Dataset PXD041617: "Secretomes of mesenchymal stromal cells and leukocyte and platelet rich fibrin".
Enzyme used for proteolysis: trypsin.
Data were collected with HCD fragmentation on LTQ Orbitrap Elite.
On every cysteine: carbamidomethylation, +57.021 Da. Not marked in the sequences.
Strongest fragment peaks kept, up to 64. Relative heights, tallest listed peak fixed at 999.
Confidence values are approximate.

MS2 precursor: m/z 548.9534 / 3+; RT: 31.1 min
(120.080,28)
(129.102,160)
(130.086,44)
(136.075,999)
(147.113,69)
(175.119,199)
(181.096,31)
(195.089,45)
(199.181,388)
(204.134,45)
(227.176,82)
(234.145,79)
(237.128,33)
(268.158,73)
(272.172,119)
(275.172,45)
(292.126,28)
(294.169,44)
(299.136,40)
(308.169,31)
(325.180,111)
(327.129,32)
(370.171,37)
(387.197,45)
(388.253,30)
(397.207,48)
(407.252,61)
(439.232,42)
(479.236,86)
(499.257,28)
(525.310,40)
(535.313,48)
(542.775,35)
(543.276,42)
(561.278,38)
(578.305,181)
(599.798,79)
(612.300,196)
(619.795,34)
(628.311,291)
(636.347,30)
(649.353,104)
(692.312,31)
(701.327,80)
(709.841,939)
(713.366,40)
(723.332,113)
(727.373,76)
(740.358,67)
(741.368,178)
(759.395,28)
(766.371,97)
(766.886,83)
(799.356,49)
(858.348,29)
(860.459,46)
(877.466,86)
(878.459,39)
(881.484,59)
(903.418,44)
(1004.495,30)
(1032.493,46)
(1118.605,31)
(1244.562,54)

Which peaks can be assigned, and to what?
ion	m/z
Imm-Y	136.075
y13^2	709.841
a2	199.181
y12^2	628.311
y1	175.119
y6-H2O	612.300
y14^2	766.371
b2	227.176
y13-NH3^2	701.327
y11^2	599.798
y7	727.373
y3	387.197
p-NH3^3	543.276
y3-NH3	370.171
y10^2	542.775
y12-NH3^2	619.795
y9^2	499.257

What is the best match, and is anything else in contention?
LIYGNSNRPSGVPDR, 99%